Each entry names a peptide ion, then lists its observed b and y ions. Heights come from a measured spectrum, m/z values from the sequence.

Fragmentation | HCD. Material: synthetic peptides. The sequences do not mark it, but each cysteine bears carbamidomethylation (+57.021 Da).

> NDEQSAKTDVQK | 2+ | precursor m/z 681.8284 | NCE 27
147.11: 999 = y1
230.08: 454 = b2
275.17: 218 = y2
359.12: 595 = b3
374.24: 480 = y3
489.27: 175 = y4
567.29: 676 = y10++
590.31: 292 = y5
608.78: 244 = b11++
624.81: 260 = y11++
718.41: 241 = y6
773.34: 182 = b7
789.45: 240 = y7
876.48: 791 = y8
989.42: 443 = b9
1004.54: 262 = y9
1088.49: 223 = b10
1133.58: 178 = y10
1216.54: 446 = b11

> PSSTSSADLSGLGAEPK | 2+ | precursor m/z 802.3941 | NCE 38
147.11: 182 = y1
185.09: 346 = b2
244.17: 999 = y2
272.12: 114 = b3
373.17: 56 = b4
444.25: 55 = y4
460.20: 23 = b5
501.27: 259 = y5
614.35: 65 = y6
618.27: 60 = b7
671.37: 176 = y7
733.30: 89 = b8
758.40: 189 = y8
846.38: 18 = b9
871.49: 127 = y9
986.52: 84 = y10
990.44: 21 = b11
1057.55: 68 = y11
1144.58: 82 = y12
1231.62: 82 = y13
1332.66: 34 = y14
1419.70: 31 = y15
1506.73: 39 = y16

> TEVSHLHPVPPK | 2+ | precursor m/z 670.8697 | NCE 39
147.11: 90 = y1
231.10: 160 = b2
244.17: 626 = y2
330.17: 12 = b3
341.22: 999 = y3
402.70: 29 = b7++
451.23: 13 = b8++
500.76: 18 = b9++
537.34: 25 = y5
554.26: 113 = b5
667.34: 231 = b6
674.40: 19 = y6
804.40: 205 = b7
901.45: 52 = b8
924.54: 10 = y8
1000.52: 83 = b9
1011.57: 20 = y9

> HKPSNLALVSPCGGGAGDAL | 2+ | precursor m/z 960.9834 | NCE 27
266.16: 351 = b2
503.25: 60 = y6
617.29: 98 = y8
677.37: 83 = b6
738.37: 74 = b15++
748.41: 163 = b7
773.89: 151 = b16++
777.32: 67 = y9
802.40: 85 = b17++
859.92: 515 = b18++
861.49: 344 = b8
874.37: 952 = y10
895.44: 297 = b19++
960.56: 999 = b9
1047.59: 612 = b10
1173.56: 92 = y13
1304.68: 78 = b12
1418.72: 87 = b14
1655.81: 112 = y18